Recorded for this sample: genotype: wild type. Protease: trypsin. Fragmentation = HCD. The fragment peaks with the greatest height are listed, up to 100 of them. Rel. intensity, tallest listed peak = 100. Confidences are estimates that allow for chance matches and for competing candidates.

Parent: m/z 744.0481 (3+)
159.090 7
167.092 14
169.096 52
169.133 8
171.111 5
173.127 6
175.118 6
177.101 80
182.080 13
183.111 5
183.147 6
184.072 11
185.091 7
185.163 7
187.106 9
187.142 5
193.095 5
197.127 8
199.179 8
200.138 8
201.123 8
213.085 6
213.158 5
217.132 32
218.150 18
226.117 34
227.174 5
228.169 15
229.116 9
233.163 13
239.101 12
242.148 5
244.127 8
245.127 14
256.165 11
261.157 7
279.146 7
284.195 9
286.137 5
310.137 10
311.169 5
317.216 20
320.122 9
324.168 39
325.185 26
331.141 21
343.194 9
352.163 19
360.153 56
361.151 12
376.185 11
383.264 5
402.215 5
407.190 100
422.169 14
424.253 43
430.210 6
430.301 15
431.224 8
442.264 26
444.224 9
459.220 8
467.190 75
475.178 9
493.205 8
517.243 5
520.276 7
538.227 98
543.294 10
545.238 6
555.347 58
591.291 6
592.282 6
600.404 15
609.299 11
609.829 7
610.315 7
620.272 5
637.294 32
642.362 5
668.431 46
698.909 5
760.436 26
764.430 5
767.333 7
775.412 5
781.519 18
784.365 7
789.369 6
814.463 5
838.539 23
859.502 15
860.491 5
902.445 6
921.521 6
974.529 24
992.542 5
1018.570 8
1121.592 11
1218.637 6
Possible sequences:
1. [Carbamidomethyl]-FFDAVFLDPFDVC[Carbamidomethyl]GLIVAK - 0.75
Assignments:
538.23: b4+
177.10: a1+
467.19: b3+
360.15: int. DPF
324.17: a2+
637.29: b5+
760.44: y7+
974.53: y9+
331.14: int. C[Carbamidomethyl]GL
317.22: y3+
352.16: b2+
218.15: y2+
859.50: y8+
600.40: y6+
430.30: y4+
1121.59: y10+
609.30: a5+
376.19: int. FLD
284.20: int. GLI
444.22: int. C[Carbamidomethyl]GLI
475.18: int. DPFD
200.14: y2-H2O+
201.12: y2-NH3+
459.22: int. PFDV
784.37: b6+
609.83: y11++
430.21: int. VC[Carbamidomethyl]GL
1218.64: y11+
383.26: int. GLIV
286.14: int. DAV